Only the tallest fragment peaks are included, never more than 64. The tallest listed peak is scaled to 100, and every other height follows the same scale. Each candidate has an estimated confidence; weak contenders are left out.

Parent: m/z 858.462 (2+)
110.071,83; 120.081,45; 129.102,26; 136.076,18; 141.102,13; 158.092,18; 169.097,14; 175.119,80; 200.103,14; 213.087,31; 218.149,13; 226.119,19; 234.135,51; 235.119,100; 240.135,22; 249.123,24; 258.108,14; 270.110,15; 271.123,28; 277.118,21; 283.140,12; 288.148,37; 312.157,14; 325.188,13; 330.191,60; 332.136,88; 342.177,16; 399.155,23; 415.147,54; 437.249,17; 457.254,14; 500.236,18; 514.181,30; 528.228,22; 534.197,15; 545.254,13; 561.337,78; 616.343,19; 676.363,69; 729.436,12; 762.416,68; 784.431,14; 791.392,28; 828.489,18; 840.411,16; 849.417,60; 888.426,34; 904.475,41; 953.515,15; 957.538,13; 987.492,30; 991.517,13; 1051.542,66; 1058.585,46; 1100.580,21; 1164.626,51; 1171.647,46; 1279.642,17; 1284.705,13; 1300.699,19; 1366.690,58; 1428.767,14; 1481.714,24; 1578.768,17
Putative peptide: MRQEITEVIALQER, firm, 99%
PTMs: none | Theoretical neutral mass: 1714.9036 Da | From protein: 5-methyltetrahydropteroyltriglutamate--homocysteine methyltransferase (metE, P9WK07) | Order taken from the database: M1-R2, A10-L11, Q12-E13
Ions assigned: y1+ at 175.119; y5+ at 616.343; y6+ at 729.436; y7+ at 828.489; y8+ at 957.538; y9+ at 1058.585; y11+ at 1300.699; y12+ at 1428.767; b2+ at 288.148; b4+ at 545.254; b7+ at 888.426; b8+ at 987.492; b9+ at 1100.580; b11+ at 1284.705; y1-NH3+ at 158.092; y13-NH3++ at 784.431; b2-NH3+ at 271.123; b4-NH3+ at 528.228
Probable co-eluting peptide: HPDSDIFLDDVTVSR (2+, m/z 858.42): b2+ at 235.119; y5+ at 561.337; y6+ at 676.363; y7+ at 791.392; y8+ at 904.475; y9+ at 1051.542; y10+ at 1164.626; y12+ at 1366.690; y13+ at 1481.714; y14+ at 1578.768

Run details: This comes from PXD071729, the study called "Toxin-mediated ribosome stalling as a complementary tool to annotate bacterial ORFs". Sample organism: Mycobacterium tuberculosis H37Rv. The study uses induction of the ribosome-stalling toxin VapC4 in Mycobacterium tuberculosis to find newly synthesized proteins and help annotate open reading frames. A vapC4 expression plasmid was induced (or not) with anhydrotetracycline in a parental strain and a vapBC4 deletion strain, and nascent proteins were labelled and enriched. The peptides come from proteins digested with trypsin. The experiment used Orbitrap Eclipse as its mass spectrometer.